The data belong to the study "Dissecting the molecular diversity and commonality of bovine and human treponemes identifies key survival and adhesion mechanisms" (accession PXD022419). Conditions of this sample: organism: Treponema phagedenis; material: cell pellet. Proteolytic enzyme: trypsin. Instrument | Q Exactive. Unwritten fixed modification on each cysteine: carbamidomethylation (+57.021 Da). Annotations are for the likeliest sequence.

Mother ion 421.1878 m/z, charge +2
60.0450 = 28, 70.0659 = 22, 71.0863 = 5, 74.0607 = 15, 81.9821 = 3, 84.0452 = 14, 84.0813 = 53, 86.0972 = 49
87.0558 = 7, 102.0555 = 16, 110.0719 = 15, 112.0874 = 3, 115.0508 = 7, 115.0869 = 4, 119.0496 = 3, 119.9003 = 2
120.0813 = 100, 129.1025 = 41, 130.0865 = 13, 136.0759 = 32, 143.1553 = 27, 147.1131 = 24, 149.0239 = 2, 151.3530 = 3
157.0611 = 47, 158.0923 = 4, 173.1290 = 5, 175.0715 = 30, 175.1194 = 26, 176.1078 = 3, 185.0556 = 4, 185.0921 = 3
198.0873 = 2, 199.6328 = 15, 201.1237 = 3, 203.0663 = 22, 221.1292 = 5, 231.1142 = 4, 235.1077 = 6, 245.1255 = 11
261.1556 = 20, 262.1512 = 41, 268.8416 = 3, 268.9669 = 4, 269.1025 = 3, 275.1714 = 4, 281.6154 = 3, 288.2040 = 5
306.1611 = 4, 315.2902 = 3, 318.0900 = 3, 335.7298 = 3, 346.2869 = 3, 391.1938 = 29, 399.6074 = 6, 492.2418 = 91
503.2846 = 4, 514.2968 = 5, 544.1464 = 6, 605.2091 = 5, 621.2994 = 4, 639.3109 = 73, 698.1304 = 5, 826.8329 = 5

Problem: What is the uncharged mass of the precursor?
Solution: Neutral mass = 2 × (m/z − 1.00728) = 840.361 Da.

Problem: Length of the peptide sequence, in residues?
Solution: Peptide length = 7 residues.

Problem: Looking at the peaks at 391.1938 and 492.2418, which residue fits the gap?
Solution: Observed difference: 101.0480. Matching residue: threonine (T). Residue mass: 101.0477.

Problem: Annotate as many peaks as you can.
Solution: 175.1194 (y1+ +R); 262.1512 (y2+ +S); 391.1938 (y3+ +E); 492.2418 (y4+ +T); 639.3109 (y5+ +F); 203.0663 (b2+ +SD); 158.0923 (y1-NH3+); 245.1255 (y2-NH3+); 621.2994 (y5-H2O+); 185.0556 (b2-H2O+); 60.0450 (a1+); 175.0715 (a2+); 74.0607 (imm(T)); 84.0452 (imm(E-H2O)); 102.0555 (imm(E)); 112.0874 (imm(R-NH3)); 120.0813 (imm(F))

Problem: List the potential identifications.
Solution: SDFTESR [near certain]

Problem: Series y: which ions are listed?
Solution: y1, y2, y3, y4 and y5.

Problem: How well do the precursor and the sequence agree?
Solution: The calculated m/z comes out at 421.1880, for an error of -0.4 ppm.